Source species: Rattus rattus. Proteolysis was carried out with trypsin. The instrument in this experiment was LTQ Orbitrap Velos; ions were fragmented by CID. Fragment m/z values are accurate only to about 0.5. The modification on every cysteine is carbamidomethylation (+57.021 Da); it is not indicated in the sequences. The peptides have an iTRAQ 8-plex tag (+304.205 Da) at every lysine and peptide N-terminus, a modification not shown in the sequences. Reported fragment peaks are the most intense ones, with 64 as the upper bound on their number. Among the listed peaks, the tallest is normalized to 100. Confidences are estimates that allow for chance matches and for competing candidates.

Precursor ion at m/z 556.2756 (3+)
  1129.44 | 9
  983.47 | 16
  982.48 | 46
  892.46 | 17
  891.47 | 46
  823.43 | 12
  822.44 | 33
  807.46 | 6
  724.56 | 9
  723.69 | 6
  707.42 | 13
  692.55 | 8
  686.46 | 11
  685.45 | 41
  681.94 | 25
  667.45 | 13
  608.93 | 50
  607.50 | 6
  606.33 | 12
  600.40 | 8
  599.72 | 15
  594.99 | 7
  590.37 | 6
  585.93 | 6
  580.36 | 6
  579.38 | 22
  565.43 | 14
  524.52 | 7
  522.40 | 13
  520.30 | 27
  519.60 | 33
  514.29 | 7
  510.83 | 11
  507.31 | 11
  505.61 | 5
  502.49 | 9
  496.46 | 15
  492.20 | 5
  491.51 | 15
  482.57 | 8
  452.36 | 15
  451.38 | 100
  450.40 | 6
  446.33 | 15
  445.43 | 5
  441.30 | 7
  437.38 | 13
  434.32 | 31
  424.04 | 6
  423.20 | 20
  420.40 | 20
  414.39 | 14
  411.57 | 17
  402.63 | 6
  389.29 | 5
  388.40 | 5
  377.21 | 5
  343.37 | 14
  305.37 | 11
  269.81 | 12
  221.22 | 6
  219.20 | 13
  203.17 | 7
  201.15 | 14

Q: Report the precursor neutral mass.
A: The m/z less the proton mass (1.00728), all multiplied by 3, is 1665.805 Da.

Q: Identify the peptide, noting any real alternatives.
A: EGDTDCFSK - very high

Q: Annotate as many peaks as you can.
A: y1 +K = 451.38 | y2^2 +S = 269.81 | y3 +F = 685.45 | y3^2 = 343.37 | y4^2 +C = 423.20 | b1 +E = 434.32 | b3 +GD = 606.33 | b4 +T = 707.42 | b5 +D = 822.44 | b6 +C = 982.48 | b7 +F = 1129.44 | b7^2 = 565.43 | b8^2 +S = 608.93 | y2-H2O = 520.30 | y3-H2O = 667.45 | y4-H2O^2 = 414.39 | y6-H2O^2 = 522.40 | y1 iso1 = 452.36 | y3 iso1 = 686.46 | b5 iso1 = 823.43 | b6 iso1 = 983.47

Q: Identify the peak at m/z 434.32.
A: At m/z 434.32: b1, corresponding to the first residue (E), charge 1+.